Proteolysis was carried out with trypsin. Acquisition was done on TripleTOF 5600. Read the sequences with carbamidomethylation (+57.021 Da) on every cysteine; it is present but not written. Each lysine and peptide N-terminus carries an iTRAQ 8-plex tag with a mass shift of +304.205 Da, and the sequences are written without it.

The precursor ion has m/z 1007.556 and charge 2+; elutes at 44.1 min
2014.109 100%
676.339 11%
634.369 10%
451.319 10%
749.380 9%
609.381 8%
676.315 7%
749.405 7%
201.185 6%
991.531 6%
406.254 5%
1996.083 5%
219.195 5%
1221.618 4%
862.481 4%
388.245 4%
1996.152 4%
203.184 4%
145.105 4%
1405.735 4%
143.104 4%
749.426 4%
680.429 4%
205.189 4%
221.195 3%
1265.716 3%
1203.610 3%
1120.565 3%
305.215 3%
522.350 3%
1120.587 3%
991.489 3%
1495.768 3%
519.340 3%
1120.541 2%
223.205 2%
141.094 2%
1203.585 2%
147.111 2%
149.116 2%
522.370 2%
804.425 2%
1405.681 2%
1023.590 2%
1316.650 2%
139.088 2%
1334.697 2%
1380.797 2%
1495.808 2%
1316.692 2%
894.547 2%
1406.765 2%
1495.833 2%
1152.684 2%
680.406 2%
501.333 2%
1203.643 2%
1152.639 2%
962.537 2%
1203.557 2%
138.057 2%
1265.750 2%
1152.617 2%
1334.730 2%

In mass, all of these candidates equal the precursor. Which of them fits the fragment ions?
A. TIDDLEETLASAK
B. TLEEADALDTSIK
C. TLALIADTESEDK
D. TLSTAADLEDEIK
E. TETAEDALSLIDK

Option A. b and y ions matched: 19 for A, 4 for B, 4 for C, 4 for D and 2 for E.

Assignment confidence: 0.99
Peaks accounted for:
precursor: 2014.109
b3: 634.369
y1: 451.319
y3: 609.381
b4: 749.405
b6: 991.531
b1: 406.254
b8: 1221.618
b5: 862.481
b10: 1405.735
y4: 680.429
y9: 1265.716
b8-H2O: 1203.610
b7: 1120.565
y2: 522.350
y11: 1495.768
b2: 519.340
y7: 1023.590
b9: 1334.697
b9-H2O: 1316.692
y6: 894.547
b2-H2O: 501.333
y8: 1152.639